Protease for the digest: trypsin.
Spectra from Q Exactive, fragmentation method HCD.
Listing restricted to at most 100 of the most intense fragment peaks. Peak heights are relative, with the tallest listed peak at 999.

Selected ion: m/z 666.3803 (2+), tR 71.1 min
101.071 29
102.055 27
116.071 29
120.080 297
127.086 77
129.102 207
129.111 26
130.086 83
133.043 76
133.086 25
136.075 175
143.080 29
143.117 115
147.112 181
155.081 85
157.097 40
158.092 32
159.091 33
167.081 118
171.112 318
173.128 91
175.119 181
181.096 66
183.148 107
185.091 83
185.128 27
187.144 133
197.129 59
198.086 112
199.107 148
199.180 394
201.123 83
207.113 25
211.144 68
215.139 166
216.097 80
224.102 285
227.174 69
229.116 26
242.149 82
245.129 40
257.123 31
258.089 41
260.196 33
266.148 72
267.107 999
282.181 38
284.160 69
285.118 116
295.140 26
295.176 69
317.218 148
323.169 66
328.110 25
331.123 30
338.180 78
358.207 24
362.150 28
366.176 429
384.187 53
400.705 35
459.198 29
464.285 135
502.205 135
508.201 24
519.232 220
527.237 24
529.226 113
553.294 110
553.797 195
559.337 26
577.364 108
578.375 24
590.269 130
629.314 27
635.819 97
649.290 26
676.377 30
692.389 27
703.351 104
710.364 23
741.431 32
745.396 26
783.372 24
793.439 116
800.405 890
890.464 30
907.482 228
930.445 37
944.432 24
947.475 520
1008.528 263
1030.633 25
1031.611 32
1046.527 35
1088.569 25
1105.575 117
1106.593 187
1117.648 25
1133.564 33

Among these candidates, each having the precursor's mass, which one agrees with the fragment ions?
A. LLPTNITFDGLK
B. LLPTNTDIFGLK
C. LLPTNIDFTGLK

LLPTNTDIFGLK, option B. Matched b and y ions by option: 9 for A, 12 for B and 9 for C.

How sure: 0.99
What each peak is:
147.112,y(1)
260.196,y(2)
317.218,y(3)
464.285,y(4)
577.364,y(5)
692.389,y(6)
793.439,y(7)
907.482,y(8)
1008.528,y(9)
1105.575,y(10)
553.294,y(10)++
227.174,b(2)
129.102,y(1)-H2O
130.086,y(1)-NH3
338.180,y(6)-NH3++
890.464,y(8)-NH3
1088.569,y(10)-NH3
199.180,a(2)
331.123,internal NTD
120.080,immonium F